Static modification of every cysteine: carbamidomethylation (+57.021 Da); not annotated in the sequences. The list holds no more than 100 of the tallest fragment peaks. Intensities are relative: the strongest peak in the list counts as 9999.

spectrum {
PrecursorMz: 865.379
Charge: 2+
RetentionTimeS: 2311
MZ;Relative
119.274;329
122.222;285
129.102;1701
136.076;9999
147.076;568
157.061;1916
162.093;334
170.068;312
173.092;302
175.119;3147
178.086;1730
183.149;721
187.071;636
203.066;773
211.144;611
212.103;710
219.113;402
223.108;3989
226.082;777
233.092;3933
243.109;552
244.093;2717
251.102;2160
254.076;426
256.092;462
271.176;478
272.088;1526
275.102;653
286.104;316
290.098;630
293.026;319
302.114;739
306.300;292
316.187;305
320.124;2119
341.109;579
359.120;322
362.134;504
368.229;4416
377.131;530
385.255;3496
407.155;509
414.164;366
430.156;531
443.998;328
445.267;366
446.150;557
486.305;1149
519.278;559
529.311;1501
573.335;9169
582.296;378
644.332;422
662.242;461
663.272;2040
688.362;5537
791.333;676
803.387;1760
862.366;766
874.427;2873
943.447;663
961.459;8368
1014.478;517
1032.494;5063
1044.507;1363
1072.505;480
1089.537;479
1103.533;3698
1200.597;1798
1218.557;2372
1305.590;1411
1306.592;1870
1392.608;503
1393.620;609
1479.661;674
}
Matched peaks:
  175.119 y1 +R
  385.255 y3 +PL
  486.305 y4 +T
  573.335 y5 +S
  688.362 y6 +D
  803.387 y7 +D
  874.427 y8 +A
  961.459 y9 +S
  1032.494 y10 +A
  1103.533 y11 +A
  1218.557 y12 +D
  1305.590 y13 +S
  1479.661 y15 +SS
  251.102 b2 +YS
  271.176 y2-NH3
  368.229 y3-NH3
  943.447 y9-H2O
  1014.478 y10-H2O
  233.092 b2-H2O
  320.124 b3-H2O
  407.155 b4-H2O
  223.108 a2
  183.149 int. PL-CO
  187.071 int. DA
  203.066 int. SD
  211.144 int. PL
  272.088 int. SSD-H2O
  290.098 int. SSD
  377.131 int. SSSD
  136.076 imm Y
  1306.592 y13 M+1
Top hit: YSSSSDAASADDSTPLR
Confidence in the match: very high, 99%
Lower-ranked matches: n/a
Elemental formula: C69H108N20O32
Backbone bonds with an ion: 13 of 16
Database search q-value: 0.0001
Measured neutral mass: 1728.743 Da

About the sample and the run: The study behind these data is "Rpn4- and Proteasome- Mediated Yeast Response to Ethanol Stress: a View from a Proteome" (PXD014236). Organism(s): Saccharomyces cerevisiae. Baker's yeast strains (wild type, RPN4 deletion, and reduced-proteasome PRE1 promoter mutant) were exposed briefly to ethanol. The proteomes were compared to see how the ubiquitin-proteasome system and Rpn4 shape the ethanol stress response. Cells lysed by sonication in ProteaseMAX, reduced, alkylated, trypsin digested, desalted on Oasis HLB. Nano LC C18 (120 min gradient) on Q Exactive HF, DDA top 15. Experimental condition: medium: YPD. Peptides were produced with trypsin as the protease. MS instrument: Q Exactive HF.